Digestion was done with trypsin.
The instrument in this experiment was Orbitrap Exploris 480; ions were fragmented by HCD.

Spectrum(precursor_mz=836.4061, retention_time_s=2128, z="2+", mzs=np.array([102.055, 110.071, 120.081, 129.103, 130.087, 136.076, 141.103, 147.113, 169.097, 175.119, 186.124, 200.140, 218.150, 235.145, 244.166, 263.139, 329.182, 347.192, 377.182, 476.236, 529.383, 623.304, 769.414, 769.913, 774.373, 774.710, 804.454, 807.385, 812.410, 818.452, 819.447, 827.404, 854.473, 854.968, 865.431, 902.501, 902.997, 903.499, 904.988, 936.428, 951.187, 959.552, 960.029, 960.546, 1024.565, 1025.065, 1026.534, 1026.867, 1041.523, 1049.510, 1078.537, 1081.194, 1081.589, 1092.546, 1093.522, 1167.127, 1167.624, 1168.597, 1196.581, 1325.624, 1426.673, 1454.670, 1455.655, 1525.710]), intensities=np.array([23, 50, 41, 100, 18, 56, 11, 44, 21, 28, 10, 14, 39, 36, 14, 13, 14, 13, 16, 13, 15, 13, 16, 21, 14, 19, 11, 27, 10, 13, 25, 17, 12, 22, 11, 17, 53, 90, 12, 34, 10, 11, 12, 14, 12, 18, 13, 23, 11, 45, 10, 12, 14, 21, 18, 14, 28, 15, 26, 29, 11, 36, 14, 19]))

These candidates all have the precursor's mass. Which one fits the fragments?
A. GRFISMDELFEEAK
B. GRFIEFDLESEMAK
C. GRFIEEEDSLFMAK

Chosen: A (GRFISMDELFEEAK).

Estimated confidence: 98%
Fragment annotation:
m/z 102.055: imm. E
m/z 120.081: imm. F
m/z 129.103: y1-H2O
m/z 130.087: y1-NH3
m/z 147.113: y1
m/z 200.140: y2-H2O
m/z 218.150: y2
m/z 329.182: y3-H2O
m/z 347.192: y3
m/z 476.236: y4
m/z 623.304: y5
m/z 807.385: b7
m/z 827.404: precursor-H2O(2+)
m/z 865.431: y7
m/z 936.428: b8
m/z 1049.510: b9
m/z 1196.581: b10
m/z 1325.624: b11
m/z 1426.673: a12
m/z 1454.670: b12
m/z 1525.710: b13